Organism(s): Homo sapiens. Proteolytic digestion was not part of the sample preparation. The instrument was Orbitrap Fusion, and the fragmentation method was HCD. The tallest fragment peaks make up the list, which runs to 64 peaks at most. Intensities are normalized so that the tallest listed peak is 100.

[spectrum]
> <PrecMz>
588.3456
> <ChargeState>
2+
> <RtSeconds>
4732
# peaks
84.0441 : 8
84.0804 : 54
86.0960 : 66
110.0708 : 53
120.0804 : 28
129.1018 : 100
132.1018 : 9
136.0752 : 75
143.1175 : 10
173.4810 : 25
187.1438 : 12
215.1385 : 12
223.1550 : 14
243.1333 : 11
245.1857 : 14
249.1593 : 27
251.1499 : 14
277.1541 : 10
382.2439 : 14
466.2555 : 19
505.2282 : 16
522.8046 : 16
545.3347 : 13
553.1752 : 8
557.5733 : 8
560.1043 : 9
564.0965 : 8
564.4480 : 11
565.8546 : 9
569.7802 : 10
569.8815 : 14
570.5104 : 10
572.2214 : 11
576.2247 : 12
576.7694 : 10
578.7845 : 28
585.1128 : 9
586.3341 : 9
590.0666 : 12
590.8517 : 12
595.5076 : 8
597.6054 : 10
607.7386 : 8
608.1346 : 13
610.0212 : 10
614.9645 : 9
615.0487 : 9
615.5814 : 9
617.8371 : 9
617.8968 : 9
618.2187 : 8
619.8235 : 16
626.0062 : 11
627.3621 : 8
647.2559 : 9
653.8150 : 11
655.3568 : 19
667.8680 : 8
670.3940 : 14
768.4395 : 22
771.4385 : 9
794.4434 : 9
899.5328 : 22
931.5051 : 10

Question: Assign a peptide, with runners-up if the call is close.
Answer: YLKEFIHIL - 95%

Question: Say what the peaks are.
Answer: 84.04 Imm-E-H2O, 84.08 Imm-K-NH3, 86.10 Imm-L/I, 110.07 Imm-H, 120.08 Imm-F, 132.10 y1, 136.08 Imm-Y, 245.19 y2, 249.16 a2, 277.15 b2, 382.24 y3, 466.26 b7^2+, 771.44 y6, 794.44 b6, 899.53 y7, 931.51 b7

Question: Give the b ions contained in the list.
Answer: b2, b6 and b7.

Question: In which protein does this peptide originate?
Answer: Actin-related protein 10 (ACTR10, Q9NZ32), residues 67 to 75.